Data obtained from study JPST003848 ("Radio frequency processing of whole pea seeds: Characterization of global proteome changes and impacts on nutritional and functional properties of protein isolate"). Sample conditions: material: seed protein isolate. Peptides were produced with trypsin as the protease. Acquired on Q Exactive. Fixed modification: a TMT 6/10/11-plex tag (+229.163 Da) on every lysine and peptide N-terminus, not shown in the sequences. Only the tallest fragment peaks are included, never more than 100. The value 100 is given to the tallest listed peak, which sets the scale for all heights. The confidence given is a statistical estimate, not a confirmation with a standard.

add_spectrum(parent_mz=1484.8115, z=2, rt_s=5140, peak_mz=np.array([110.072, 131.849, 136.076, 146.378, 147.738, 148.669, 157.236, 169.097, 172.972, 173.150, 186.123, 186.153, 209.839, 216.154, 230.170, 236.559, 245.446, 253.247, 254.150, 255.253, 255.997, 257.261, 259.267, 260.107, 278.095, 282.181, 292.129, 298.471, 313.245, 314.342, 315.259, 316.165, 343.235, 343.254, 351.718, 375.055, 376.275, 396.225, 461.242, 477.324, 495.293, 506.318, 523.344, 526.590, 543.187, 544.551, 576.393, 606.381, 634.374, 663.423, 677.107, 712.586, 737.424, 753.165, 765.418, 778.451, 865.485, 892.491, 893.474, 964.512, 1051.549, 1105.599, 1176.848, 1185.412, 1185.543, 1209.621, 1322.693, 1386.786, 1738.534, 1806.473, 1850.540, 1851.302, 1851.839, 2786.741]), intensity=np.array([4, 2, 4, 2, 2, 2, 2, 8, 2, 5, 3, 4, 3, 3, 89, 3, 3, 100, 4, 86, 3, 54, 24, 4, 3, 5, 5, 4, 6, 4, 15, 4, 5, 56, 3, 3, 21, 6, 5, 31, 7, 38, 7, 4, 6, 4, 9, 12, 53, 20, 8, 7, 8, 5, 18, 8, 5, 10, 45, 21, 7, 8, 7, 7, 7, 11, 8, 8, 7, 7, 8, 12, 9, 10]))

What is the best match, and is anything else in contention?
LYQMQASGTLLFPAINVNDSVTK [99%]

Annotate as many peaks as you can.
cleaved tag = 230.170, b1 = 343.254, b3 = 634.374, b5 = 893.474, b2 = 506.318, y2 = 477.324, y1 = 376.275, b6 = 964.512, y4 = 663.423, b4 = 765.418, a1 = 315.259, a3 = 606.381, b9 = 1209.621, y6 = 892.491, y3 = 576.393, int(PA) = 169.097, b10 = 1322.693, y11 = 1386.786, y8 = 1105.599, y5 = 778.451, a4 = 737.424, int(PAINV) = 495.293, b7 = 1051.549, int(PAIN) = 396.225, a5 = 865.485, int(YQ) = 292.129, int(PAI) = 282.181, int(FPA) = 316.165, int(QM) = 260.107, imm(Y) = 136.076

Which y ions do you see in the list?
y1, y2, y3, y4, y5, y6, y8 and y11.

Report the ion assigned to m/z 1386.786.
m/z 1386.786 corresponds to y11, i.e. the last 11 residues (PAINVNDSVTK), charge 1+.